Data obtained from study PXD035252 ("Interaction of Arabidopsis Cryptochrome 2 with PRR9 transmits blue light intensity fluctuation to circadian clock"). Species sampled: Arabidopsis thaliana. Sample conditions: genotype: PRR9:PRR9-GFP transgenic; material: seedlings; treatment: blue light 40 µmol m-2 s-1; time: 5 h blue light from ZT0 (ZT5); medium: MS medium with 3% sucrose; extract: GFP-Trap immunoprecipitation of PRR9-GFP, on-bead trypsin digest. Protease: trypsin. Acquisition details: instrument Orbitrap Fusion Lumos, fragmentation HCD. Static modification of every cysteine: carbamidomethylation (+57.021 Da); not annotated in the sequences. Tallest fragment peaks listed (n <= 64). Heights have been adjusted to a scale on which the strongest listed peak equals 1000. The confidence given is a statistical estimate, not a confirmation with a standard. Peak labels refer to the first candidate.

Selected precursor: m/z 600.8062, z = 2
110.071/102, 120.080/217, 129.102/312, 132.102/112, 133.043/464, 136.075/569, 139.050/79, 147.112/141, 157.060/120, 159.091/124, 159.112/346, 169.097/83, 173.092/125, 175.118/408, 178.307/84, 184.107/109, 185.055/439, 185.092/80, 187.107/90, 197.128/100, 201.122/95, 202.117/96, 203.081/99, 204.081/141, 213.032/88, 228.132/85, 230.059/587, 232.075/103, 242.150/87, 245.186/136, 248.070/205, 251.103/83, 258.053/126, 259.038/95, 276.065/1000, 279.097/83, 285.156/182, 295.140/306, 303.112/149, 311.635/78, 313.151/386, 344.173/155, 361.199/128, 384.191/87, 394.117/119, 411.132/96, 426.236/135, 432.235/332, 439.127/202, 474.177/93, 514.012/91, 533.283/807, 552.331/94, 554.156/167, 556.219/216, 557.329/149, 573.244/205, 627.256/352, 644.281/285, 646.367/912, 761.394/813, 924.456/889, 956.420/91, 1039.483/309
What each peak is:
- a1, 133.043
- b7-NH3, 627.256
- b7, 644.281
- b6-NH3, 556.219
- b6, 573.244
- y5, 557.329
- b3, 303.112
- a2, 204.081
- y2, 245.186
- y1, 132.102
- b2, 232.075
- b5, 474.177
- b10, 956.420
Peptide: CAAGNVAPSQLL
Certainty: very high
Modifications: only the fixed ones; Chemical formula: C50H85N15O17S; Monoisotopic mass: 1199.5969 Da; Error: +0.8 ppm; Matched intensity: 17%; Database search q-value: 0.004; Neutral mass: 1199.598 Da; Residues whose order the peaks leave open: C1-A2, G4-N5, P8-Q10